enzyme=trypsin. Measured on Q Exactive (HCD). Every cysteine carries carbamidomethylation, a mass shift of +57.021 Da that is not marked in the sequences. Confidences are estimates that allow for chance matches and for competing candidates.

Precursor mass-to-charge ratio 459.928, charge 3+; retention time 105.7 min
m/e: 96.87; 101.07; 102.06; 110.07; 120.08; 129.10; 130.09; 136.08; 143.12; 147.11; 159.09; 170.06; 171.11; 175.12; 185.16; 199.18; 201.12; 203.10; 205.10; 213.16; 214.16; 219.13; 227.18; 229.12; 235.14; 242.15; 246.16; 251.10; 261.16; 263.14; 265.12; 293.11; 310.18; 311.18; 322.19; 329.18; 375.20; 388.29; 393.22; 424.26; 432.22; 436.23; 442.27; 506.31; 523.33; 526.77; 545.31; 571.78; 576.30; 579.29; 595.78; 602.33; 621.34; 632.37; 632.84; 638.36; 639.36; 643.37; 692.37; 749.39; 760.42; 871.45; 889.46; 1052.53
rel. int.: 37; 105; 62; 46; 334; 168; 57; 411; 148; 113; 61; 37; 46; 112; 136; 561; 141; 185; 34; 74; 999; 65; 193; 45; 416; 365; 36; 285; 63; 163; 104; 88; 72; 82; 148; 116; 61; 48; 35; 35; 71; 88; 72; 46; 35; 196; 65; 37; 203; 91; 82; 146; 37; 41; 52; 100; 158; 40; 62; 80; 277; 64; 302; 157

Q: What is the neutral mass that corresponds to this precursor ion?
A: Neutral mass: 1376.762 Da; formula: (m/z − 1.00728) × 3.

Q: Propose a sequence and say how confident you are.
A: IIVYEGAEDKLK (confidence 99%)

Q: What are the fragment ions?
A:
* 199.18 = a2
* 136.08 = Imm-Y
* 889.46 = y8
* 760.42 = y7
* 576.30 = y10^2
* 526.77 = y9^2
* 227.18 = b2
* 129.10 = y1-H2O
* 1052.53 = y9
* 147.11 = y1
* 436.23 = y8-H2O^2
* 871.45 = y8-H2O
* 102.06 = Imm-E
* 130.09 = y1-NH3
* 632.84 = y11^2
* 388.29 = y3

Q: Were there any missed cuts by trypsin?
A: It contains 1, located after K10.

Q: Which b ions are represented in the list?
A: b2.